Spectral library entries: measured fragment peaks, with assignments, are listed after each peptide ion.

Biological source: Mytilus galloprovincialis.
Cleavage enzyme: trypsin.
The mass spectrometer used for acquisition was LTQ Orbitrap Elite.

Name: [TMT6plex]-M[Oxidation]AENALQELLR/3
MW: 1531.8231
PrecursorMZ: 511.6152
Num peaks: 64
100.977 83
102.055 191 immonium E
107.403 98
107.979 117
110.971 135
113.968 94
122.013 93
131.215 107
132.954 95
133.704 120
135.876 115
138.045 93
140.018 88
144.128 115
153.951 93
158.969 99
160.147 132
169.004 86
175.119 398 y1
181.127 88
185.051 85
197.096 92
217.264 99
239.441 96
259.429 118
271.176 129 y2-NH3
272.916 100
282.365 107
289.411 113
356.303 107
358.674 121
377.206 150 b1
401.287 201 y3
448.243 492 b2
455.847 136
457.096 121
457.789 136
482.370 131
491.100 128
501.088 118
513.289 193 b3-CH4SO
522.126 133
530.332 508 y4
577.283 244 b3
604.503 127
619.085 162
625.784 142
627.332 476 b4-CH4SO
637.914 133
641.361 325 y5-NH3
658.390 999 y5
670.374 210
691.328 220 b4
698.370 170 b5-CH4SO
734.377 232
762.367 580 b5
771.469 205 y6
797.000 155
910.931 185
984.101 160
992.524 243
1016.350 203
1390.254 220
1518.072 210
Confidence: secure, 99%

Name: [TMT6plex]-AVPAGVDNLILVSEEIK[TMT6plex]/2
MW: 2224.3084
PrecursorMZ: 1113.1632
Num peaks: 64
206.144 52
226.119 54 int(PAG)
230.170 483 tag ion
253.241 468
255.261 532
257.255 595
259.275 749
273.212 239 a1
297.192 59
301.207 999 b1
325.188 109 int(VPAG)
327.254 44
336.604 44
343.161 73 int(DNL)
372.280 376 a2
376.275 271 y1
400.275 790 b2
433.577 48
440.216 108 int(PAGVD)
461.427 46
489.359 143 y2
513.752 58
516.221 52
533.874 47
546.640 47
568.365 121 b4
568.828 55
595.309 57
599.978 56
618.401 174 y3
625.389 74 b5
634.335 85
639.347 125
650.311 100
667.339 225
673.462 53
747.445 128 y4
749.281 54
780.423 104
834.477 338 y5
839.484 208 b7
889.639 59
933.543 171 y6
953.524 244 b8
1038.605 102
1046.626 436 y7
1066.612 254 b9
1159.709 151 y8
1179.684 150 b10
1238.862 69
1245.607 72
1246.666 73
1272.791 91 y9
1292.772 122 b11
1348.621 69
1361.812 72
1386.834 130 y10
1387.860 75
1501.840 101
1632.657 81
1826.019 249
1926.865 99
1982.620 88
1995.804 87
Confidence: secure, 99%